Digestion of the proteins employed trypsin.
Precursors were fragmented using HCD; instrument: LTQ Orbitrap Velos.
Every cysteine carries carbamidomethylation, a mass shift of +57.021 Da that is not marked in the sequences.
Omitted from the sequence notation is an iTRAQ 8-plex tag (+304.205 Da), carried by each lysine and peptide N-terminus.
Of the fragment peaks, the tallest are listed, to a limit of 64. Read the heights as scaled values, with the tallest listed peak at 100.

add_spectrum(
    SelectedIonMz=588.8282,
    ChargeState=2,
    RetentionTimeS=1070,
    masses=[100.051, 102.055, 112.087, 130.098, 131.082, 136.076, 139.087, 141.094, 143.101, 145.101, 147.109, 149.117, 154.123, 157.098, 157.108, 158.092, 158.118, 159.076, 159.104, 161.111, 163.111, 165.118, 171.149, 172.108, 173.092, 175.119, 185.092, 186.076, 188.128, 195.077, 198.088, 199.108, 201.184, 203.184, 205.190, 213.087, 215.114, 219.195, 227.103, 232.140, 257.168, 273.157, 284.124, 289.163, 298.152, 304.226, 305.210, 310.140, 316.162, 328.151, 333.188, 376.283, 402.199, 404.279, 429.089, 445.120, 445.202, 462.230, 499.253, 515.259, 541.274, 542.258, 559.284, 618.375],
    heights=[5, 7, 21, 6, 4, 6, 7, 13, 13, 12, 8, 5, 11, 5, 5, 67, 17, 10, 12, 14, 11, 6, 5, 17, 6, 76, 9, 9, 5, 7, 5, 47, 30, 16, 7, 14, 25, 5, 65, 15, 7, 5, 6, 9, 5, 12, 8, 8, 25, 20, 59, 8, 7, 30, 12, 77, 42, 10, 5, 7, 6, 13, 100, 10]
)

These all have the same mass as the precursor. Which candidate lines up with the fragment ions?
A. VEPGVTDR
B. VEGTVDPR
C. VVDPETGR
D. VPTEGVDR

VVDPETGR, candidate C.

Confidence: almost certain
Peaks accounted for: E immonium = 102.055; R-NH3 immonium = 112.087; int TG-CO = 131.082; y1-H2O = 157.108; y1-NH3 = 158.092; int TG = 159.076; y1 = 175.119; int DP-CO = 185.092; int PE-CO = 199.108; int DP = 213.087; y2-NH3 = 215.114; int PE = 227.103; y2 = 232.140; cleaved tag = 305.210; int PET-H2O = 310.140; y3-NH3 = 316.162; int PET = 328.151; y3 = 333.188; a1 = 376.283; b1 = 404.279; y4-NH3 = 445.202; y4 = 462.230; y5-H2O = 541.274; y5-NH3 = 542.258; y5 = 559.284; b3 = 618.375